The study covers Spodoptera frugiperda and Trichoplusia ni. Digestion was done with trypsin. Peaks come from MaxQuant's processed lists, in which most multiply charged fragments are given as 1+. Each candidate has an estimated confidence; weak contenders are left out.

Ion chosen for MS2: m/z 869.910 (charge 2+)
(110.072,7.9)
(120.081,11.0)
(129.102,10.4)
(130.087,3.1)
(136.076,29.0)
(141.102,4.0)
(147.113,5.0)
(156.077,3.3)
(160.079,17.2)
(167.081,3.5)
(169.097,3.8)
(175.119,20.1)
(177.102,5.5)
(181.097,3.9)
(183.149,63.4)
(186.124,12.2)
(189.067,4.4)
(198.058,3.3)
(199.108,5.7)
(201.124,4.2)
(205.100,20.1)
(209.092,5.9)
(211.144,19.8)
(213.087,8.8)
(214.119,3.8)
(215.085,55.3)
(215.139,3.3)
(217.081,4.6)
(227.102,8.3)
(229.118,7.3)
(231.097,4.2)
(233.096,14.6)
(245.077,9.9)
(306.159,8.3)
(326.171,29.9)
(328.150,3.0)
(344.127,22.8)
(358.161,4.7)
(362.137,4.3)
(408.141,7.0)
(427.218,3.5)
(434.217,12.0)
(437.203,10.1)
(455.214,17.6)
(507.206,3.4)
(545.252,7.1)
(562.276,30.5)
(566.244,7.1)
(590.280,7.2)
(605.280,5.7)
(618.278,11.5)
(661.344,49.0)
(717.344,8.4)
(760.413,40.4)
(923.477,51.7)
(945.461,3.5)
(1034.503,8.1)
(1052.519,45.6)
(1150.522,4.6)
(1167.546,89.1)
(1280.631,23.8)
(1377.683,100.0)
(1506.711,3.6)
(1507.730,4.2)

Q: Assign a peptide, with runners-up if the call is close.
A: MTEPIDEYVVQQMR
ID confidence: almost certain, 99%

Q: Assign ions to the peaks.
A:
136.076: immonium Y
175.119: y(1)
183.149: internal PI-CO
199.108: internal EP-CO
201.124: internal ID-CO
205.100: a(2)
209.092: internal EP-H2O
211.144: internal PI
213.087: internal TE-H2O
215.085: b(2)-H2O
217.081: internal DE-CO
227.102: internal EP
229.118: internal ID
231.097: internal TE
233.096: b(2)
245.077: internal DE
306.159: y(2)
326.171: internal PID
328.150: internal TEP
344.127: b(3)-H2O
358.161: internal IDE
362.137: b(3)
408.141: internal DEY
434.217: y(3)
455.214: internal EPID
507.206: internal DEYV
545.252: y(4)-NH3
562.276: y(4)
618.278: internal PIDEY
661.344: y(5)
717.344: internal PIDEYV
760.413: y(6)
923.477: y(7)
1034.503: y(8)-H2O
1052.519: y(8)
1150.522: y(9)-NH3
1167.546: y(9)
1280.631: y(10)
1377.683: y(11)

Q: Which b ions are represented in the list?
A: b2 and b3.

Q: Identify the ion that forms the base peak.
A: m/z 1377.683 corresponds to y(11), i.e. the last 11 residues (PIDEYVVQQMR), charge 1+.

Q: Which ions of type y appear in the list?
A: y1, y2, y3, y4, y5, y6, y7, y8, y9, y10 and y11.